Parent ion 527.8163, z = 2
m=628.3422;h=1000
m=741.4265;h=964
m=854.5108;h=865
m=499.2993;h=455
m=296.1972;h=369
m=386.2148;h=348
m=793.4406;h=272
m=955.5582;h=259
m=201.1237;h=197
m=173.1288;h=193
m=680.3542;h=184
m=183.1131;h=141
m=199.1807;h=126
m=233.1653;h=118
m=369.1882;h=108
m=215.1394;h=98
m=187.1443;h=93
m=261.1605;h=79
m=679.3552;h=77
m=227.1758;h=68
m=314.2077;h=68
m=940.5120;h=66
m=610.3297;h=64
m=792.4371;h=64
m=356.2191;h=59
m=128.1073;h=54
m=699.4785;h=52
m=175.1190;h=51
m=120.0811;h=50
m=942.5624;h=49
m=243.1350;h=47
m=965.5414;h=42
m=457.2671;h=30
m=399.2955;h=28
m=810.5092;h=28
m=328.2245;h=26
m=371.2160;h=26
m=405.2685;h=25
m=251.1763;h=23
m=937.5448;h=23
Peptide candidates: {"VTLLELPNR": 0.99}
Modified residues: none; Formula: C47H83N13O14; Monoisotopic mass: 1053.6182 Da; Matched intensity: 82%; Backbone bonds with an ion: 7 of 8; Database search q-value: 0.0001; Neutral mass: 1053.618 Da
Annotated peaks:
a2	173.1288
y1	175.1190
b2-18	183.1131
int TL-28	187.1443
int LL-28	199.1807
b2	201.1237
int TL	215.1394
int LL	227.1758
int LE	243.1350
b3-18	296.1972
b3	314.2077
int TLL	328.2245
int LLE	356.2191
y3-17	369.1882
y6^2	371.2160
y3	386.2148
int TLLE	457.2671
y4	499.2993
y5-18	610.3297
y5	628.3422
y6	741.4265
y7	854.5108
y8-18	937.5448
y8	955.5582

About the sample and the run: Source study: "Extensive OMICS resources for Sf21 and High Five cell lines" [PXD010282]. The study's record names Spodoptera frugiperda and Trichoplusia ni. Conditions of this sample: strain: High Five; material: cells; extract: tryptic peptides, high pH reversed-phase prefractionated; method: MaxQuant Andromeda peak list, HCD FTMS. Protein digestion was performed with trypsin. Where isotope peaks gave a fragment's charge, it was converted to its singly charged m/z.